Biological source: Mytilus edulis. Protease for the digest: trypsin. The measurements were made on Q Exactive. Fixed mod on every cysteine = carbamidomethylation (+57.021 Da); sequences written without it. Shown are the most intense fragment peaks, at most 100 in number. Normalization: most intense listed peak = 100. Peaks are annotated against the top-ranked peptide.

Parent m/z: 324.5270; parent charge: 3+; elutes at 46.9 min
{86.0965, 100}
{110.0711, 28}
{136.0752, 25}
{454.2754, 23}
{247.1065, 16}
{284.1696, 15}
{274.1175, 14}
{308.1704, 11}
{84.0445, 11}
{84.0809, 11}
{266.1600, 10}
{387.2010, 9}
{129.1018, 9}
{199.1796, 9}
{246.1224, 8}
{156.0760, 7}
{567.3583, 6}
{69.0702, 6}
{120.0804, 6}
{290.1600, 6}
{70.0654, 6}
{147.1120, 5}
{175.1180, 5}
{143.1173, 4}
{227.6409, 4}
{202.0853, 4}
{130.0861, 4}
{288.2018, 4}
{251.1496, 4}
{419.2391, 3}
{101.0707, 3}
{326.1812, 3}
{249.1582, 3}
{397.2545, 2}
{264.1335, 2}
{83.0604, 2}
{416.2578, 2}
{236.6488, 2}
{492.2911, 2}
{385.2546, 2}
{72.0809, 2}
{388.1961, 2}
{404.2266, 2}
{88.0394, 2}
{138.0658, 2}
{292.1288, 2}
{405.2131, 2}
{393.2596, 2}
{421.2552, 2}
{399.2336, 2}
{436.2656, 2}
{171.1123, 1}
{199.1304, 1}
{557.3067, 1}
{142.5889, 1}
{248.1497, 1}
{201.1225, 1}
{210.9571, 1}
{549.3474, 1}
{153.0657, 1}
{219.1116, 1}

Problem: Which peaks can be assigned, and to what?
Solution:
86.0965,immonium L/I
110.0711,immonium H
136.0752,immonium Y
454.2754,y(4)
284.1696,y(2)
274.1175,b(2)-H2O
308.1704,GLH internal
84.0445,immonium Q-NH3
84.0809,immonium K-NH3
266.1600,y(2)-H2O
387.2010,b(3)-H2O
129.1018,y(1)-H2O
567.3583,y(5)
147.1120,y(1)
143.1173,IG-CO internal
227.6409,y(4)^2+
130.0861,y(1)-NH3
251.1496,LH internal
101.0707,a(1)
397.2545,y(3)
264.1335,a(2)
404.2266,b(7)-H2O^2+
292.1288,b(2)
405.2131,b(3)
421.2552,IGLH internal
436.2656,y(4)-H2O
171.1123,IG internal
199.1304,y(3)^2+
557.3067,b(5)-H2O
142.5889,y(2)^2+

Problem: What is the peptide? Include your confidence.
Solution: {"QYLIGLHK": "99%"}

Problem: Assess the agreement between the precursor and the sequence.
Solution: -0.9 ppm, based on a calculated m/z of 324.5273.